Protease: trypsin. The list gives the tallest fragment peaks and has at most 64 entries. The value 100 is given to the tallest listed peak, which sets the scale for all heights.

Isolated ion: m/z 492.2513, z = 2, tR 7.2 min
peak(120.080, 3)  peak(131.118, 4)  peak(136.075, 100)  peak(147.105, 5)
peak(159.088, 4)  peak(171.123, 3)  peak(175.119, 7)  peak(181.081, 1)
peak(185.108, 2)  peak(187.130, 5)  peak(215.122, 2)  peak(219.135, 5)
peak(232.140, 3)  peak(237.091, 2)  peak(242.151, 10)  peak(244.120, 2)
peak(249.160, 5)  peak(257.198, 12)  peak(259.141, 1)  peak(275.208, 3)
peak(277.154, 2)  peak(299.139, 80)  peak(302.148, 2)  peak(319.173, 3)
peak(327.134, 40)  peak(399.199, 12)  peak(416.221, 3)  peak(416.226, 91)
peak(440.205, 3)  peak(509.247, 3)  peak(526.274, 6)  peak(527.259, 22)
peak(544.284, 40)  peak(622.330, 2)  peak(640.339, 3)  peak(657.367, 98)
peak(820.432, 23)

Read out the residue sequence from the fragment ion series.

Precursor record: m/z 492.2513 | charge 2+ | neutral mass 982.488 Da.

y series (read from the C-terminus; start 19.018, water plus a proton):
y1 175.119: +156.101 = R
y2 232.140: +57.021 = G
y3 319.173: +87.033 = S
y4 416.226: +97.053 = P
y5 544.284: +128.058 = Q
y6 657.367: +113.083 = L/I
y7 820.432: +163.065 = Y
MH+ - last y ion: 163.06 = Y

We match the spectrum to YYIQPSGR, calculated mass 982.487 Da. Note that the steps do not separate L from I.

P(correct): 90%
Could also be: YYLQPSGR - 5%
Ions assigned (top candidate):
m/z 175.119: y1
m/z 232.140: y2
m/z 319.173: y3
m/z 416.226: y4
m/z 544.284: y5
m/z 657.367: y6
m/z 820.432: y7
m/z 327.134: b2
m/z 302.148: y3-NH3
m/z 399.199: y4-NH3
m/z 526.274: y5-H2O
m/z 527.259: y5-NH3
m/z 640.339: y6-NH3
m/z 299.139: a2
m/z 242.151: int IQ
m/z 249.160: int YI-CO
m/z 277.154: int YI
m/z 136.075: imm Y